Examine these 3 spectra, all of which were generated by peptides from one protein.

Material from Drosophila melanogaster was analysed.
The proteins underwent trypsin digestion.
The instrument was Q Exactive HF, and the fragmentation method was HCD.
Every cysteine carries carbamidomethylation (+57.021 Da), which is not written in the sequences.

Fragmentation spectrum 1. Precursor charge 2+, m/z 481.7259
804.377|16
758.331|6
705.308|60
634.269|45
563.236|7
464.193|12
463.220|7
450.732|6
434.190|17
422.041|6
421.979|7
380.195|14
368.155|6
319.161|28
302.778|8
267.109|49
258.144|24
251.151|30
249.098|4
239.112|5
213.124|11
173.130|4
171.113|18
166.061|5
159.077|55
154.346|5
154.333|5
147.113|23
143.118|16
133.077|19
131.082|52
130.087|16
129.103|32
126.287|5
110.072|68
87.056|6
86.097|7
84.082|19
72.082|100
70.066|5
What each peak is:
147.113: y(1) +K
319.161: y(3) +GD
434.190: y(4) +D
563.236: y(5) +E
634.269: y(6) +A
705.308: y(7) +A
804.377: y(8) +V
159.077: b(2) +SA
258.144: b(3) +V
129.103: y(1)-H2O
130.087: y(1)-NH3
131.082: a(2)
143.118: int AV-CO
171.113: int AV
72.082: imm V
84.082: imm K-NH3
Peptide matches:
  SAVAAEDGDK	0.99

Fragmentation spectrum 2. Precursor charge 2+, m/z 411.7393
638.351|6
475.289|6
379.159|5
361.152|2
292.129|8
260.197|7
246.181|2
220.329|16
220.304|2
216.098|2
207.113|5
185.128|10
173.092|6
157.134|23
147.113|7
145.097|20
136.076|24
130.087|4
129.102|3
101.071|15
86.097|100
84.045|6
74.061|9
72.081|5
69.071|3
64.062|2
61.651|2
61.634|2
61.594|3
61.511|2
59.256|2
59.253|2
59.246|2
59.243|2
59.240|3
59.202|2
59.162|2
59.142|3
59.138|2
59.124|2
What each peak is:
147.113: y(1) +K
260.197: y(2) +I
475.289: y(4) +SQ
638.351: y(5) +Y
185.128: b(2) +IA
129.102: y(1)-H2O
130.087: y(1)-NH3
157.134: a(2)
216.098: int SQ
361.152: int YSQ-H2O
379.159: int YSQ
84.045: imm Q-NH3
86.097: imm L/I
101.071: imm Q
136.076: imm Y
Peptide matches:
  IAYSQIK	0.90

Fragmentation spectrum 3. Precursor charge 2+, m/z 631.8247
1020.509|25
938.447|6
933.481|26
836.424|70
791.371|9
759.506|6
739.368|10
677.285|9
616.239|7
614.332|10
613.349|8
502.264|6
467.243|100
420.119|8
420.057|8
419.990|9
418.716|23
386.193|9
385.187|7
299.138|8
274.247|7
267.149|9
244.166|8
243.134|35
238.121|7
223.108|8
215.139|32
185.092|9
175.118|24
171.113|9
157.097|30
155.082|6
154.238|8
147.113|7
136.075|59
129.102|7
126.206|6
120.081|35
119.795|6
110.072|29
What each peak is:
175.118: y(1) +R
739.368: y(6)
836.424: y(7) +P
418.716: y(7)++
933.481: y(8) +P
467.243: y(8)++
1020.509: y(9) +S
243.134: b(2) +LE
215.139: a(2)
157.097: int SP-CO
185.092: int SP
120.081: imm F
Peptide matches:
  LESPPTTFSQR	0.99

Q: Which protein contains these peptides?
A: EG:100G10.7 protein (Spg7, O76867).

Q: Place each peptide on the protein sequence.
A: SAVAAEDGDK (116-125), LESPPTTFSQR (532-542), IAYSQIK (691-697).

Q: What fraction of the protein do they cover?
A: 28 of the 819 residues, or 3%.